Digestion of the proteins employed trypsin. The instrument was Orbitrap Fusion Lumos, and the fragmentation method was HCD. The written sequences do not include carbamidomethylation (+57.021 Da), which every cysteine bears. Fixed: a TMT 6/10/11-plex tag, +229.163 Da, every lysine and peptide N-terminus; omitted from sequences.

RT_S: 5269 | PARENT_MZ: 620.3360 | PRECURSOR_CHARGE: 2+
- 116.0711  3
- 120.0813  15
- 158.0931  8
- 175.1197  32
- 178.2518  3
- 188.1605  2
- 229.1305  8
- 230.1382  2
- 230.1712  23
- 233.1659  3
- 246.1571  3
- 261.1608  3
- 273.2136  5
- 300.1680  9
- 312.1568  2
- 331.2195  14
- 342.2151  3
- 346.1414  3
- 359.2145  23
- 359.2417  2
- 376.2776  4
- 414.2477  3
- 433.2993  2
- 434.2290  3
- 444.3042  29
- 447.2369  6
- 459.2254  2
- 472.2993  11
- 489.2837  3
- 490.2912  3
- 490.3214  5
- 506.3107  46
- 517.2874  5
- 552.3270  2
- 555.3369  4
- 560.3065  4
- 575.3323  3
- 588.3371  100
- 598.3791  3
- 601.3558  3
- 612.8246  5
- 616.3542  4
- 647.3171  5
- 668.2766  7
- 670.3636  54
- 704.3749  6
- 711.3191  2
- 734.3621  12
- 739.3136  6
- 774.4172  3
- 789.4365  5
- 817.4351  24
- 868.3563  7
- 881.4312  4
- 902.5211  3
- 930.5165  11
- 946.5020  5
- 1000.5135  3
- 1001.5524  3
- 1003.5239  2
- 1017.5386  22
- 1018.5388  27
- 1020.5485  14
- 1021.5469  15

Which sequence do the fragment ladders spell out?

In neutral form, the 2+ precursor at m/z 620.3360 has a mass of 1238.657 Da.

From the C-terminus, the y series, with water plus one proton (19.018) as its origin:
y1 175.1197: +156.1019 = R
y2 246.1571: +71.0374 = A
y3 359.2417: +113.0846 = L/I
y4 506.3107: +147.0690 = F
MH+ minus the last y ion: 733.35 = a gap, left open

Starting from a proton (1.007), the b series reads from the N-terminus:
b1 359.2145: +358.2072 = E with the terminal +229.16
b2 472.2993: +113.0848 = L/I
b4 734.3621: +262.0628 = a gap consistent with D + M(+15.99), or M + M
b5 881.4312: +147.0691 = F
Whole peptide (MH+, less water) minus the last b ion: 340.22 = a gap, left open

Combined: EL[gap 262.0628]FLAR. These steps give only the mass of each gap. L = Leu or Ile.

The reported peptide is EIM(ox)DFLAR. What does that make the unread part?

262.0628 = M(ox)D (calculated 262.062)
The peptide's calculated mass is 1238.653 Da.

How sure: very high
Labelled peaks: [(120.0813, "F immonium"), (158.0931, "y1-NH3"), (175.1197, "y1"), (229.1305, "y2-NH3"), (230.1712, "tag ion"), (246.1571, "y2"), (331.2195, "a1"), (342.2151, "y3-NH3"), (359.2145, "b1"), (359.2417, "y3"), (444.3042, "a2"), (472.2993, "b2"), (489.2837, "y4-NH3"), (506.3107, "y4"), (555.3369, "b3-CH4SO"), (588.3371, "prec-CH4SO++"), (670.3636, "b4-CH4SO"), (704.3749, "y6-CH4SO"), (734.3621, "b4"), (817.4351, "b5-CH4SO"), (881.4312, "b5"), (930.5165, "b6-CH4SO"), (1001.5524, "b7-CH4SO")]